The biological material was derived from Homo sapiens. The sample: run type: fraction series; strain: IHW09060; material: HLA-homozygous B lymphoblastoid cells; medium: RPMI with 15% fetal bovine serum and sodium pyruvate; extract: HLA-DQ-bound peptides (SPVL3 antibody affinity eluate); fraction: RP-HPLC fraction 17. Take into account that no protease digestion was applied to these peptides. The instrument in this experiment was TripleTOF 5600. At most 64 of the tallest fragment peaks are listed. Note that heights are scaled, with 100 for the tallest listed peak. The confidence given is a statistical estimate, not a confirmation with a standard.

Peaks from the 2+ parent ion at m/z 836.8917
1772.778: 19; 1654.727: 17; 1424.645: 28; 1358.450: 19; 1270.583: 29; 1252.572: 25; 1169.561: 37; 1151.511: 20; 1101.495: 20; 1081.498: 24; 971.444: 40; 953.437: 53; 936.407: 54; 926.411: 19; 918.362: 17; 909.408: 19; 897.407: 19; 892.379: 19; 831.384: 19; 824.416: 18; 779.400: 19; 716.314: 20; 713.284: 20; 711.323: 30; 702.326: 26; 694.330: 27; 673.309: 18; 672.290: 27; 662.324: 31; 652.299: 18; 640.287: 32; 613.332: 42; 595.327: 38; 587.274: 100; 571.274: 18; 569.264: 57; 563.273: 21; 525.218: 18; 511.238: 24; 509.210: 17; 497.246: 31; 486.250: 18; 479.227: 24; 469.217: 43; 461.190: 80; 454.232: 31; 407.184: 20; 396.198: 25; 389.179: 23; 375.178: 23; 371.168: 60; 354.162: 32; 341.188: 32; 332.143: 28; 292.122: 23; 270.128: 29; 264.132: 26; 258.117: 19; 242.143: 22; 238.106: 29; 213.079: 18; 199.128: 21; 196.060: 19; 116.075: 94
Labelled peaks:
116.075 → y(1)+
332.143 → y(3)+
702.326 → y(7)+
831.384 → y(8)+
242.143 → b(3)+
613.332 → b(7)+
971.444 → b(10)+
1169.561 → b(12)+
1270.583 → b(13)+
213.079 → y(2)-H2O+
587.274 → y(6)-H2O+
396.198 → b(5)-NH3+
497.246 → b(6)-NH3+
595.327 → b(7)-H2O+
824.416 → b(9)-H2O+
953.437 → b(10)-H2O+
1151.511 → b(12)-H2O+
1252.572 → b(13)-H2O+
1424.645 → b(15)-H2O+
Ranked matches:
* GLANGTVNDEPTTATDP (0.99)
Mods: none | Molecular formula: C68H109N19O30 | Monoisotopic mass: 1671.7588 Da | Mass error: +6.0 ppm | Share of listed intensity explained: 37% | Bonds covered: 8 of 16 | From protein: NEDD4-like E3 ubiquitin-protein ligase WWP2 (WWP2, O00308) | Protein positions: 229-245 | Order not shown by the fragments: G1-A3, N4-V7, N8-D9, P11-T12, T15-D16